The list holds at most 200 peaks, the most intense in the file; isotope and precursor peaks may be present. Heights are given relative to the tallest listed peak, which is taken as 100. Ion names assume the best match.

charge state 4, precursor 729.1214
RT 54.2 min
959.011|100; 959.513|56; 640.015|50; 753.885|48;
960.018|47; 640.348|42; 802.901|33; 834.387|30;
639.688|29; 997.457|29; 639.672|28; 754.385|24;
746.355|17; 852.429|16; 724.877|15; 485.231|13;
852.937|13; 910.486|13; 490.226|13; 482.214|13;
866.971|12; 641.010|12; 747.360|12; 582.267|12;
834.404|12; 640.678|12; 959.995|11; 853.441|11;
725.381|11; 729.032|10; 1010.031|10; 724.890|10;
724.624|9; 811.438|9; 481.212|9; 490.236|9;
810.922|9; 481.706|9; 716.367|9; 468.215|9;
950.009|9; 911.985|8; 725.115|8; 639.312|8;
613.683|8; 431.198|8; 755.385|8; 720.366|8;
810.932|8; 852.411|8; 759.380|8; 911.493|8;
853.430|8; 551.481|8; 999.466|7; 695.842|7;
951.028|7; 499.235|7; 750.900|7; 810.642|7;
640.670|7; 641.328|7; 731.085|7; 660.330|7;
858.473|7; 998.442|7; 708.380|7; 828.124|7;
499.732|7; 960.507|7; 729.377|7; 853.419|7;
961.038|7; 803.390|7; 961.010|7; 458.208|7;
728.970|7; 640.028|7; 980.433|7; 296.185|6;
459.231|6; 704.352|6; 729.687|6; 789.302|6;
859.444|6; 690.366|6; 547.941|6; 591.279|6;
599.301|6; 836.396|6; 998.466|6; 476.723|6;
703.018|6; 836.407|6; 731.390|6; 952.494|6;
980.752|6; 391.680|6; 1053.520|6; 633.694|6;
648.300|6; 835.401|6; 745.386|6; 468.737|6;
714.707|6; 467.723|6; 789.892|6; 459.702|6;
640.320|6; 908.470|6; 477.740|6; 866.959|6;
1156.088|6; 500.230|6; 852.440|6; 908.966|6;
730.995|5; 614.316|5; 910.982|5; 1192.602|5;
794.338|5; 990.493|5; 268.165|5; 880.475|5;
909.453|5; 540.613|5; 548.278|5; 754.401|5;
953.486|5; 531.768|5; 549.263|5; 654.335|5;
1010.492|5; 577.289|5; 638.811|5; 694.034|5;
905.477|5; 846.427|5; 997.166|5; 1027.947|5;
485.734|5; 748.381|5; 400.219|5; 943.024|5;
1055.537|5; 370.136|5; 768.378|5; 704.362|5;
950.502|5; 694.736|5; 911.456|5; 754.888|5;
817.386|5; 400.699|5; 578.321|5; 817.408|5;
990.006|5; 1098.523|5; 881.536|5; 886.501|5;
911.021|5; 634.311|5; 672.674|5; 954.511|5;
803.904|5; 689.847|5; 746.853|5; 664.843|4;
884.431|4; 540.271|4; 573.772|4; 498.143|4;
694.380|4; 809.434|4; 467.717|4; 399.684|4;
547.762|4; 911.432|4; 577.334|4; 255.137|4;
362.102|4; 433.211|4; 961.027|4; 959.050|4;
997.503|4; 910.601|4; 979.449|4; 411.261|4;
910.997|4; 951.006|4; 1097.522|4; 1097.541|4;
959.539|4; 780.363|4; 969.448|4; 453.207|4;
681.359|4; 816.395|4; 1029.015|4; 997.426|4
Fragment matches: 468.737 [y9-NH3++], 540.271 [y11-H2O++], 549.263 [y11++], 577.334 [y5], 654.335 [b18+++], 708.380 [y6], 724.624 [precursor-H2O++++], 724.877 [precursor-NH3++++], 746.355 [b13++], 746.853 [b13++ M+1], 802.901 [b14++], 809.434 [y7], 852.429 [b15++], 852.937 [b15++ M+1], 853.441 [b15++ M+2], 911.456 [b8-H2O], 952.494 [b17++], 1010.492 [y10], 1097.522 [y11], 1098.523 [y11 M+1], 1192.602 [y12-H2O]
Assignment: ACDVDLRRDLYGNIVLSGGSTMYPGLK
Reliability: medium
Runners-up: n/a
Precursor neutral mass: 2912.456 Da

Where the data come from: The sample originates from Candidatus Lokiarchaeum ossiferum. The sample: material: formaldehyde-crosslinked cell lysate; treatment: anti-Lokiactin antibody pull-down; extract: immunoprecipitation, on-bead digest. Protease used: trypsin. Acquisition was done on timsTOF HT.